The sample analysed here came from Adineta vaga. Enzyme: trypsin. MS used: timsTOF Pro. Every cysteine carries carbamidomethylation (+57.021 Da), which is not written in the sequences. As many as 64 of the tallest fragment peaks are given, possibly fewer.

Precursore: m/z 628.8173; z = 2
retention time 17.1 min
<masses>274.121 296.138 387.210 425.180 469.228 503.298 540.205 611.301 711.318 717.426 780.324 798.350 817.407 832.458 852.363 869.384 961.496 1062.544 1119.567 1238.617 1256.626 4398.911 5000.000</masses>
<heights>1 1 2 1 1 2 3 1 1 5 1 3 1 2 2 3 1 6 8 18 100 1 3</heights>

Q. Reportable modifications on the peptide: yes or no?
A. No modifications to list.

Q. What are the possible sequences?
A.
* HGTEDTITINR: near certain

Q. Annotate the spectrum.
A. precursor (1256.626), y10 (1119.567), y9 (1062.544), y6 (717.426), b5 (540.205), y4 (503.298), y7 (832.458), y8 (961.496), b4 (425.180), b3 (296.138)

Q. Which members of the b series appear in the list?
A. b3, b4 and b5.

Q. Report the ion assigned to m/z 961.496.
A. The peak at m/z 961.496 is y8: the last 8 residues (EDTITINR), charge 1+.

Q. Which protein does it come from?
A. LIM zinc-binding domain-containing protein (EDS130_LOCUS7309, A0A815CSD1, Adineta ricciae), residues 12 to 22 (not unique: other genes encoding it, 1).

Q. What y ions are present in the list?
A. y4, y6, y7, y8, y9 and y10.